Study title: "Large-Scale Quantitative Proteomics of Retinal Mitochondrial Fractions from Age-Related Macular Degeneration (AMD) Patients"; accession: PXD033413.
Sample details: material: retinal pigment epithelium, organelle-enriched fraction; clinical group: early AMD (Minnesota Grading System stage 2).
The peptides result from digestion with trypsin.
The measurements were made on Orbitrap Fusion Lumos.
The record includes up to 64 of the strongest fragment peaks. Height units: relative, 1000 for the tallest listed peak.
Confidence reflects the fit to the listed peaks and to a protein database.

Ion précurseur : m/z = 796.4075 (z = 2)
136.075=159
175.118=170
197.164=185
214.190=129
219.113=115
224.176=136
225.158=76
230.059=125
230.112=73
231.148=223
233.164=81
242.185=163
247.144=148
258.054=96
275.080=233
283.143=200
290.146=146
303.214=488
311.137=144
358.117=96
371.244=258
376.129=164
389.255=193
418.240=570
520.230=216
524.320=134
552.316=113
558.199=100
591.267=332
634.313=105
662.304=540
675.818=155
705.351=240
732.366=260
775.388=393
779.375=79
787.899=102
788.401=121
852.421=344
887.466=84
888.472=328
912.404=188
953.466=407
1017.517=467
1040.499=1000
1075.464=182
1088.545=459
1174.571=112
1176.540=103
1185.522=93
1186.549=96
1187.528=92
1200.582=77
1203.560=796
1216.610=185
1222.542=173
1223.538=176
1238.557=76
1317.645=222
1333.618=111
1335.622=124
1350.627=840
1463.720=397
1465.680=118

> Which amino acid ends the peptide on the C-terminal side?
Lysine (K).

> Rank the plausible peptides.
KLFYSTFATDDRK
Confidence: 99%
Close rivals: none in contention

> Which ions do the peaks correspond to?
1040.499 [y9], 1350.627 [y11], 1203.560 [y10], 418.240 [y3], 303.214 [y2], 953.466 [y8], 1463.720 [y12], 852.421 [y7], 732.366 [y12^2], 371.244 [b3-H2O], 705.351 [y6], 283.143 [FY-CO internal], 389.255 [b3], 242.185 [b2], 136.075 [imm. Y], 675.818 [y11^2], 311.137 [FY internal], 224.176 [b2-H2O], 524.320 [a4], 214.190 [a2], 788.401 [prec-NH3^2 13C], 219.113 [FA internal], 552.316 [b4], 1174.571 [b10], 1333.618 [y11-NH3], 634.313 [y5], 787.899 [prec-NH3^2], 1186.549 [y10-NH3], 887.466 [b7], 225.158 [b2-NH3]

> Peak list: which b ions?
b2, b3, b4, b7 and b10.

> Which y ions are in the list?
y2, y3, y5, y6, y7, y8, y9, y10, y11 and y12.

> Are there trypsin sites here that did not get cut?
2 (after K1 and R12).

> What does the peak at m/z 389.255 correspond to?
Peak at m/z 389.255, assigned b3: the first 3 residues (KLF), charge 1+.